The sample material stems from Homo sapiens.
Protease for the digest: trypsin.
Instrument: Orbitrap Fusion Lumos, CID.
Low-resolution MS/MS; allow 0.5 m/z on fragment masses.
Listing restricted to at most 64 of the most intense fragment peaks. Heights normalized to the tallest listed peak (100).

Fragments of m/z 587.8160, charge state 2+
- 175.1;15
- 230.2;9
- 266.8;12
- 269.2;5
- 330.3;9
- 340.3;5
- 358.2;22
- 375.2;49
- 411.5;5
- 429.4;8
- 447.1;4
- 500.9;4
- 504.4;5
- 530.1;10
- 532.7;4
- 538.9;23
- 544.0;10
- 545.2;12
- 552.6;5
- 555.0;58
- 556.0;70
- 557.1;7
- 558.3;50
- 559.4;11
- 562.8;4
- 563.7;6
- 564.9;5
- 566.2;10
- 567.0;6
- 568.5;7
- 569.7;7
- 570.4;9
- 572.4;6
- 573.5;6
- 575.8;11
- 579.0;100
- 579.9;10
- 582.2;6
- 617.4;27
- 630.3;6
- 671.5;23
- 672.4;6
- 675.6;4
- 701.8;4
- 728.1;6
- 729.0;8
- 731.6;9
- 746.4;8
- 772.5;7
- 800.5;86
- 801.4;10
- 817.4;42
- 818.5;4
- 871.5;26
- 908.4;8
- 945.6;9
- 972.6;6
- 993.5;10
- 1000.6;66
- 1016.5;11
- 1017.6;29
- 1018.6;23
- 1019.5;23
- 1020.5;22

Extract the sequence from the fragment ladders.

The precursor at m/z 587.8160, charge 2+, has a neutral mass of 1173.617 Da.

We read the y series from the C-terminus, starting from water plus a proton (19.018):
y1 175.1: +156.1 = R
y3 375.2: +200.1 = a gap that may be A + E, or L/I + S, or T + V (this step gives no order)
y4 504.4: +129.2 = E
y5 617.4: +113.0 = L/I
y6 746.4: +129.0 = E
y7 817.4: +71.0 = A
MH+ exceeds the last y ion by 357.2, corresponding to Q with the terminal +229.16

b ladder (N-terminus first), start = proton (1.007):
b1 358.2: +357.2 = Q with the terminal +229.16
b2 429.4: +71.2 = A
b3 558.3: +128.9 = E
b4 671.5: +113.2 = L/I
b5 800.5: +129.0 = E
b6 871.5: +71.0 = A
b7 1000.6: +129.1 = E
End of the b ladder to MH+ - H2O: 156.0 = R

[TMT6plex]-QAEIEAER matches; calculated mass 1173.619 Da. The steps do not tell L from I, so the letters chosen there are not shown by the ladders.

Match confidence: 0.99
Interpreted peaks:
mz,ion
579.0,precursor-18(2+)
800.5,b5
1000.6,b7
558.3,b3
375.2,y3
817.4,y7
617.4,y5
871.5,b6
671.5,b4
358.2,b1
175.1,y1
559.4,b3+i
801.4,b5+i
330.3,a1
746.4,y6
429.4,b2
772.5,a5
972.6,a7
672.4,b4+i
504.4,y4
818.5,y7+i